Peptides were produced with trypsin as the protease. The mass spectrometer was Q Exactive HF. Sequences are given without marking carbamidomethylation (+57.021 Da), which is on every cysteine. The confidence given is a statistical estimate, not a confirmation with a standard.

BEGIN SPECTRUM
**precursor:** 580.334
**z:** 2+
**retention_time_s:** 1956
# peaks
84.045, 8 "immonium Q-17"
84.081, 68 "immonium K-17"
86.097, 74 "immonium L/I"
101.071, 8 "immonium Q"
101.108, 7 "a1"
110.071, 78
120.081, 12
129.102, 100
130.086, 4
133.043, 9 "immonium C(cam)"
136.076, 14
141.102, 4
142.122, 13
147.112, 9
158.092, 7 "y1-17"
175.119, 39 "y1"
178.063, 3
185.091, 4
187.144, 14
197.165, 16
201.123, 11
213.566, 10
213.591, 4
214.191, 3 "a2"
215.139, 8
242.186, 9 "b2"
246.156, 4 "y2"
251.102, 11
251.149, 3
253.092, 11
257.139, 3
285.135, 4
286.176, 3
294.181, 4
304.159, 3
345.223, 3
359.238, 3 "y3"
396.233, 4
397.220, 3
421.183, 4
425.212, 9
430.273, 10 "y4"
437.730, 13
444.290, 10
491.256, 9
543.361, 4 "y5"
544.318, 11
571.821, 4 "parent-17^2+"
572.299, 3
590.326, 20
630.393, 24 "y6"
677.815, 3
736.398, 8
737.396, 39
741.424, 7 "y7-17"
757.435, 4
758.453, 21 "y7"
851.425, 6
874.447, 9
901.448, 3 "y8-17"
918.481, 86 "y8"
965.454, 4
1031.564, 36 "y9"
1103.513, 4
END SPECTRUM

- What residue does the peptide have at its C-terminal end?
  R = arginine.

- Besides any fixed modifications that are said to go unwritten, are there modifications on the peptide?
  None.

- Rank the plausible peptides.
  KICQSLAIAR (prob. 99%)
Probably co-isolated: SSLHFVSASAR (2+), giving b4 425.212, y5 491.256, y6 590.326, y7 737.396, y8 874.447